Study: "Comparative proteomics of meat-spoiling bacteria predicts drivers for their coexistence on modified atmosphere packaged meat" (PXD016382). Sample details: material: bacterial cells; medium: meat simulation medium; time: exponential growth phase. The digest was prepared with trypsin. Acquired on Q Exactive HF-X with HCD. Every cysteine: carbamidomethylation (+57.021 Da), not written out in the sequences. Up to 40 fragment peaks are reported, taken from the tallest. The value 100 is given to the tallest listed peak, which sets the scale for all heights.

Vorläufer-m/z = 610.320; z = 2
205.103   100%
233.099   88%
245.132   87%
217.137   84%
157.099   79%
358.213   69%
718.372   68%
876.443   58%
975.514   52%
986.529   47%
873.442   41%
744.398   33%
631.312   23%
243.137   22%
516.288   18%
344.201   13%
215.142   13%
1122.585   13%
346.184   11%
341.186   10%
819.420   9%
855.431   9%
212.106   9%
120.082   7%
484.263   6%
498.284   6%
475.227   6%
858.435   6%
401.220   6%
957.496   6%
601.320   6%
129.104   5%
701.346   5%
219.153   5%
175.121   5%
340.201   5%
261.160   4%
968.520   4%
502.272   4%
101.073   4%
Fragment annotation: 175.121 (y1), 718.372 (y6), 819.420 (y7), 876.443 (y8), 975.514 (y9), 1122.585 (y10), 245.132 (b2), 344.201 (b3), 401.220 (b4), 502.272 (b5), 701.346 (y6-NH3), 858.435 (y8-H2O), 957.496 (y9-H2O), 484.263 (b5-H2O), 217.137 (a2), 601.320 (precursor-H2O^2), 129.104 (int. VG-CO), 157.099 (int. VG), 101.073 (imm Q), 120.082 (imm F)
Best match: PFVGTPGNFQR (0.99)
Matched intensity: 50%
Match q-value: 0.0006
Protein: Phosphopentomutase (deoB, A0A4R9CID2)
Protein's organism: Carnobacterium divergens